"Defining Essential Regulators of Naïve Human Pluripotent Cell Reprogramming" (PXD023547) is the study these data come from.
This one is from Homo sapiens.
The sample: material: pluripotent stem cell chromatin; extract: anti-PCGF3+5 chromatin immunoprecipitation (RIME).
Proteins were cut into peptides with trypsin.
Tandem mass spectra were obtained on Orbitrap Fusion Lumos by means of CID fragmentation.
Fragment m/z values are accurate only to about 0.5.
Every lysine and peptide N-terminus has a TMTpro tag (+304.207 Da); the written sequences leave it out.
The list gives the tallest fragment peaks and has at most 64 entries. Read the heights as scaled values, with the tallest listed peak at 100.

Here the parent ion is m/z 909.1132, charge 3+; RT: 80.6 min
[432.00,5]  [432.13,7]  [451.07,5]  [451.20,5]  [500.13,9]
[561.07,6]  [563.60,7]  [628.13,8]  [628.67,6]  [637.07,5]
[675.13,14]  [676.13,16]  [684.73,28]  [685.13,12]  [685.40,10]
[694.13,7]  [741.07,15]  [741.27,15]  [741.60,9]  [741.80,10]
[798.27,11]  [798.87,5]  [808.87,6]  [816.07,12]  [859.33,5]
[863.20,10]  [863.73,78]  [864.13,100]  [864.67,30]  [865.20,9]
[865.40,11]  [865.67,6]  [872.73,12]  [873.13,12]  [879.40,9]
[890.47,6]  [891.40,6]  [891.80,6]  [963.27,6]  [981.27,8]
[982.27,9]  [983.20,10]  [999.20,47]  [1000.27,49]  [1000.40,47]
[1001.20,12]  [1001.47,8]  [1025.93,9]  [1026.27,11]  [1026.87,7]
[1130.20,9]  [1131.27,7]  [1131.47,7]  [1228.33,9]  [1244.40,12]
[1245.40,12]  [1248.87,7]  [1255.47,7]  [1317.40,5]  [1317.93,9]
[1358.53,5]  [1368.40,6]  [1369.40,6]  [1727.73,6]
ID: DQQS(-18.01)AFYEILNMPNLNEEQR (prob. 55%) / D(-18.01)QQSAFYEILNMPNLNEEQR (prob. 20%) / DQQSAFYE(-18.01)ILNMPNLNEEQR (prob. 10%) / other (prob. 15%)
Too few site-determining ions to place the modification firmly.
Source protein: Immunoglobulin G-binding protein A (spa, P38507); Location: 103-122
Fragment assignments, assuming the first:
432.13: y3
500.13: y8 2+
561.07: y4
563.60: b7 2+
628.13: b8 2+
675.13: y5
676.13: b3
684.73: b9 2+
741.07: b10 2+
798.27: b5-H2O or b11 2+
864.13: b12 2+
872.73: y14-H2O 2+
963.27: b6
981.27: y8-H2O
999.20: y8
1026.27: b15 2+
1130.20: y9
1131.27: y9 iso1
1244.40: y10
1255.47: b8
1368.40: b9
1369.40: b9 iso1